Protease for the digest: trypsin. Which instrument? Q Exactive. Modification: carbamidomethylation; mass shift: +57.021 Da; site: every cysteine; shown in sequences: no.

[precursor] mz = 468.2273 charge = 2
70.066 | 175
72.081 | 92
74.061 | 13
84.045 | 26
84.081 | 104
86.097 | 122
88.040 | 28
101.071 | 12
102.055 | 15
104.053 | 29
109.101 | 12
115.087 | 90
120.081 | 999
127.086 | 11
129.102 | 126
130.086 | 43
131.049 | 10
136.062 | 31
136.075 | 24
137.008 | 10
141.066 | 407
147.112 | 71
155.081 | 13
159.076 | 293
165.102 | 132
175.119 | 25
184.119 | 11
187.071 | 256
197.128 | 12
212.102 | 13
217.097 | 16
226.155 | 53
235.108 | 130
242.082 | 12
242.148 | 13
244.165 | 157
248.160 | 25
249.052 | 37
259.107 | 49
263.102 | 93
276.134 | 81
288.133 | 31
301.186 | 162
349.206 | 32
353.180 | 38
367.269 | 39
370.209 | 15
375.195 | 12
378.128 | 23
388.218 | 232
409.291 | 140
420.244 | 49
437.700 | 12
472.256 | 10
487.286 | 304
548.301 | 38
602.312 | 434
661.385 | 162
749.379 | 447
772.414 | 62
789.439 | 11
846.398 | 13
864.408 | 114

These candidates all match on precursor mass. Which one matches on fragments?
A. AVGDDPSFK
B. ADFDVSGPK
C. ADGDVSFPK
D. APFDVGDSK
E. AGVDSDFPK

Answer: B (ADFDVSGPK). Match counts for b and y ions: 2 for A, 10 for B, 6 for C, 2 for D and 3 for E.

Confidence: almost certain
Peak assignments:
| m/z | ion |
|---|---|
| 70.066 | imm(P) |
| 72.081 | imm(V) |
| 84.081 | imm(K-NH3) |
| 88.040 | imm(D) |
| 120.081 | imm(F) |
| 127.086 | internal-GP-CO |
| 129.102 | y1-H2O |
| 130.086 | y1-NH3 |
| 147.112 | y1 |
| 155.081 | internal-GP |
| 159.076 | a2 |
| 187.071 | b2 |
| 226.155 | y2-H2O |
| 235.108 | internal-DF-CO |
| 244.165 | y2 |
| 263.102 | internal-DF |
| 301.186 | y3 |
| 370.209 | y4-H2O |
| 375.195 | y7^2+ |
| 378.128 | internal-DFD |
| 388.218 | y4 |
| 487.286 | y5 |
| 602.312 | y6 |
| 749.379 | y7 |
| 846.398 | y8-H2O |
| 864.408 | y8 |